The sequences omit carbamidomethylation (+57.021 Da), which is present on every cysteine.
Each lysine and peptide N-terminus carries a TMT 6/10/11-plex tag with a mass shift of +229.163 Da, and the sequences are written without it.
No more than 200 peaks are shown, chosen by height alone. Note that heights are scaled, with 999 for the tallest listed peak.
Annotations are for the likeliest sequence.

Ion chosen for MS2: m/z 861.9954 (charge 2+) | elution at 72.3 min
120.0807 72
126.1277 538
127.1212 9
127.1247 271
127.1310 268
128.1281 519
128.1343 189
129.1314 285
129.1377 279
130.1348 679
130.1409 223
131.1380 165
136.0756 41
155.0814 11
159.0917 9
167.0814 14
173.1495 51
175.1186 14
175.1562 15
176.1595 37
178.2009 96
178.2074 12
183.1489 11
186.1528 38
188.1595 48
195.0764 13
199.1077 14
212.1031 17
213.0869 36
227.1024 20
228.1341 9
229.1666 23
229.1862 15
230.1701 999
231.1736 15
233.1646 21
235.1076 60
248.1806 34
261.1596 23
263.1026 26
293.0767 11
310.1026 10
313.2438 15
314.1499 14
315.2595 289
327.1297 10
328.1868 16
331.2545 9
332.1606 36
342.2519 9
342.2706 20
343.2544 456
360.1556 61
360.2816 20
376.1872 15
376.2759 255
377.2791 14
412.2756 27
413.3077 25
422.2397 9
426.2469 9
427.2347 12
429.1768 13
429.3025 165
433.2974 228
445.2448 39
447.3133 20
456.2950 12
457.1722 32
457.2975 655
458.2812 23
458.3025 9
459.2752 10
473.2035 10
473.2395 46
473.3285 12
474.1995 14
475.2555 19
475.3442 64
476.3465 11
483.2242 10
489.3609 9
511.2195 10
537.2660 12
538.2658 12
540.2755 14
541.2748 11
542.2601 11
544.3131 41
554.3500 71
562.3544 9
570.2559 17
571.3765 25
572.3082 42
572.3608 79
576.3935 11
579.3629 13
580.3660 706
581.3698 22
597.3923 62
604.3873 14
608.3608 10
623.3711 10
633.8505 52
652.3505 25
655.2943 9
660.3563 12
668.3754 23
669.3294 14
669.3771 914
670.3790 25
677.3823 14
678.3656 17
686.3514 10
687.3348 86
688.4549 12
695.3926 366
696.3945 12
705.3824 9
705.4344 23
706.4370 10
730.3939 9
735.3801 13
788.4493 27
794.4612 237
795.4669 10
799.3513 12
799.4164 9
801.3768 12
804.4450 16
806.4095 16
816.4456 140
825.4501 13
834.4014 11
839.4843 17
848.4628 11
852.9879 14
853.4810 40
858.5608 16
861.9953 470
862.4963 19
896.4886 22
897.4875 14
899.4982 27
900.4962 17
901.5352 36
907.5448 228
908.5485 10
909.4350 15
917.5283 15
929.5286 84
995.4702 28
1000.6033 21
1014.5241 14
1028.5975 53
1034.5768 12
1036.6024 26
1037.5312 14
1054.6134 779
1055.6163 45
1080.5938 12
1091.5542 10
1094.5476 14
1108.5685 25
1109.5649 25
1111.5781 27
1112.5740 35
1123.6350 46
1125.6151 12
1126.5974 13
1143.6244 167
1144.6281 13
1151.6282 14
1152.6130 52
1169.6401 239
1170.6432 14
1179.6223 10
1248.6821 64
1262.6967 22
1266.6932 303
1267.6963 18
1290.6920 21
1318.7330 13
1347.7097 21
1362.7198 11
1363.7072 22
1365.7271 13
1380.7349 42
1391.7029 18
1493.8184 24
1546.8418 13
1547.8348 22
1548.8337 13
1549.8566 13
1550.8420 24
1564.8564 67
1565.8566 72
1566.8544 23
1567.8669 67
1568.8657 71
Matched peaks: y1 (376.2759) | y2 (433.2974) | y3 (580.3660) | y4 (695.3926) | y5 (794.4612) | y6 (907.5448) | y7 (1054.6134) | y8 (1169.6401) | y9 (1266.6932) | y9++ (633.8505) | y10 (1380.7349) | b1 (343.2544) | b2 (457.2975) | b3 (554.3500) | b4 (669.3771) | b5 (816.4456) | b6 (929.5286) | b7 (1028.5975) | b8 (1143.6244) | b9 (1290.6920) | b10 (1347.7097) | y3-H2O (562.3544) | y4-H2O (677.3823) | y4-NH3 (678.3656) | y7-H2O (1036.6024) | y8-H2O (1151.6282) | y8-NH3 (1152.6130) | y9-H2O (1248.6821) | y10-H2O (1362.7198) | y10-NH3 (1363.7072) | b4-NH3 (652.3505) | b5-NH3 (799.4164) | b8-H2O (1125.6151) | b8-NH3 (1126.5974) | a1 (315.2595) | a2 (429.3025) | a5 (788.4493) | a6 (901.5352) | a7 (1000.6033) | a9 (1262.6967) | prec-H2O++ (852.9879) | prec-NH3++ (853.4810) | prec++ (861.9953) | internal NP (212.1031) | internal PN[Deamidated] (213.0869) | internal FL-CO (233.1646) | internal N[Deamidated]F-CO (235.1076) | internal FL (261.1596) | internal N[Deamidated]F (263.1026) | internal NPN[Deamidated] (327.1297) | internal LVD (328.1868) | internal PN[Deamidated]F (360.1556) | internal N[Deamidated]FL (376.1872) | internal PN[Deamidated]FL (473.2395) | internal NPN[Deamidated]F (474.1995) | internal N[Deamidated]FLV (475.2555) | internal PN[Deamidated]FLV (572.3082) | internal PN[Deamidated]FLVD (687.3348) | Imm-F (120.0807) | tag ion (230.1701) | reporter ion (126.1277) | reporter ion (127.1212) | reporter ion (127.1247) | reporter ion (127.1310) | reporter ion (128.1281) | reporter ion (128.1343) | reporter ion (129.1314) | reporter ion (129.1377) | reporter ion (130.1348) | reporter ion (130.1409) | reporter ion (131.1380) | tag ion iso1 (231.1736) | y1 iso1 (377.2791) | b2 iso1 (458.3025) | y3 iso1 (581.3698) | b4 iso1 (670.3790) | y4 iso1 (696.3945) | y5 iso1 (795.4669) | prec++ iso1 (862.4963) | y6 iso1 (908.5485) | y7 iso1 (1055.6163) | b8 iso1 (1144.6281) | y8 iso1 (1170.6432) | y9 iso1 (1267.6963)
Call: LNPN[Deamidated]FLVDFGK (0.99)
Mods: deamidation on N4
Chemical formula: C76[13C]8H129N15[15N]2O21
Monoisotopic mass: 1721.9758 Da
Share of listed intensity explained: 84%
Precursor neutral mass: 1721.976 Da
Residues whose order the peaks leave open: none

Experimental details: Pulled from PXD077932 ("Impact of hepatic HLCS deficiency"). The sample was prepared from Mus musculus. Recorded for this sample: run type: fraction series; material: liver; genotype: Hlcs floxed; time: 24 h fasted; tmt mix: eGFP-injected control and iCre-injected Hlcs liver knockout; fraction: 11. The peptides result from digestion with trypsin. The measurements used Orbitrap Fusion Lumos as the mass spectrometer and HCD for fragmentation.